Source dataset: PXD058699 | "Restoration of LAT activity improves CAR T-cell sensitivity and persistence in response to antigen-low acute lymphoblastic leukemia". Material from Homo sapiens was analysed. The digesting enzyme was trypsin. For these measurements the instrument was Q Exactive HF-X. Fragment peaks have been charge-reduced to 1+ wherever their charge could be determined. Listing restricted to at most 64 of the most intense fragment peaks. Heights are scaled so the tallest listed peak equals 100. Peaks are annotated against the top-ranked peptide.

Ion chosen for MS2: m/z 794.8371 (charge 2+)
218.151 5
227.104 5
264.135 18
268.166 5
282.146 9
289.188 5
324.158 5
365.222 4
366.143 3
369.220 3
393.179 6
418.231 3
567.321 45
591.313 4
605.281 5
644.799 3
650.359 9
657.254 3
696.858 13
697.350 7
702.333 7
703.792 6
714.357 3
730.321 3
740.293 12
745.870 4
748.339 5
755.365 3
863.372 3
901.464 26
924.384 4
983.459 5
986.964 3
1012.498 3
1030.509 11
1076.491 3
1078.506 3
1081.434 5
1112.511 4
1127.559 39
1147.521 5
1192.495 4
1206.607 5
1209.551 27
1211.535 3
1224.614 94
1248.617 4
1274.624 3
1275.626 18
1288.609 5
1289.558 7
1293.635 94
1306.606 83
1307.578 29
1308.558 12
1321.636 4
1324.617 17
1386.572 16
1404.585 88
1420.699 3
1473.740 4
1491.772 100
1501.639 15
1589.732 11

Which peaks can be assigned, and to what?
ion	m/z
y3	369.220
y5	567.321
y6	748.339
y7	863.372
y9	1081.434
y12	1404.585
y13	1501.639
b3	282.146
y6-H3PO4	650.359
y6-H2O	730.321
y9-H3PO4	983.459
y10-H3PO4	1112.511
y11-H3PO4	1209.551
y11-H3PO4^2	605.281
y12-H3PO4	1306.606
y12-H2O	1386.572
y13-H3PO4^2	702.333
b3-H2O	264.135
b9-H3PO4	924.384
internal-PPE	324.158
internal-PPESMD	657.254

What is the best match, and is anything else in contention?
SPPPESMDT(+79.97)PTSTR(+6.02) [0.99]

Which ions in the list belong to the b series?
b3.

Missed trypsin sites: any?
No missed cleavages.

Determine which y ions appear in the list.
y3, y5, y6, y7, y9, y12 and y13.